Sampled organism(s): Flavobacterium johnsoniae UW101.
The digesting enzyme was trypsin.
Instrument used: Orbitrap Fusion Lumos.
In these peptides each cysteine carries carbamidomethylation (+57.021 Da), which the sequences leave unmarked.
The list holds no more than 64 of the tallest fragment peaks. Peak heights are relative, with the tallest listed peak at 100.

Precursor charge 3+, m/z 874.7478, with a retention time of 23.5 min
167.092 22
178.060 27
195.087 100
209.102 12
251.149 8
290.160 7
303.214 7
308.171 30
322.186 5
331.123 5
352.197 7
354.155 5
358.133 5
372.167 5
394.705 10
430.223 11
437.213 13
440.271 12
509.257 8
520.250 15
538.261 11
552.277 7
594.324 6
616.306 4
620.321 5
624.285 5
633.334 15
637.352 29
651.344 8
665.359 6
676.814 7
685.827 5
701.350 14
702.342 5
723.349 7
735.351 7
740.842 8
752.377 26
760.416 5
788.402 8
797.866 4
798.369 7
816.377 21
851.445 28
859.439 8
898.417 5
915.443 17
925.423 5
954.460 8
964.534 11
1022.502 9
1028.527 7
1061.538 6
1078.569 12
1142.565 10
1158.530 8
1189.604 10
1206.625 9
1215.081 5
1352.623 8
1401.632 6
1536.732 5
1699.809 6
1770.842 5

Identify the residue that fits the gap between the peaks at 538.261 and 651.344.
The observed gap, 113.083, agrees with the residue mass of leucine or isoleucine (L/I), 113.084.

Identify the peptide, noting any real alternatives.
GHLETIHAYTNDQNLVDNM(+15.99)HRK
Chance of being right: 0.99

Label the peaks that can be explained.
a2 167.092, b2 195.087, HA internal 209.102, HL internal 251.149, b3-H2O 290.160, y2 303.214, b3 308.171, IHA internal 322.186, TND internal 331.123, TIH internal 352.197, NDQ internal 358.133, HAY internal 372.167, b7++ 394.705, b8++ 430.223, b4 437.213, y3 440.271, b5-H2O 520.250, b5 538.261, b6-H2O 633.334, y5-CH4SO 637.352, b6 651.344, b12++ 676.814, y5 701.350, b13++ 740.842, y6-CH4SO 752.377, b7 788.402, b14++ 797.866, y6-H2O 798.369, y6 816.377, y7-CH4SO 851.445, b8 859.439, y7-NH3 898.417, y7 915.443, y8-CH4SO 964.534, b9 1022.502, y8 1028.527, y9-CH4SO 1078.569, y9 1142.565, y10-CH4SO 1206.625, b12 1352.623, y14-CH4SO 1699.809, y15-CH4SO 1770.842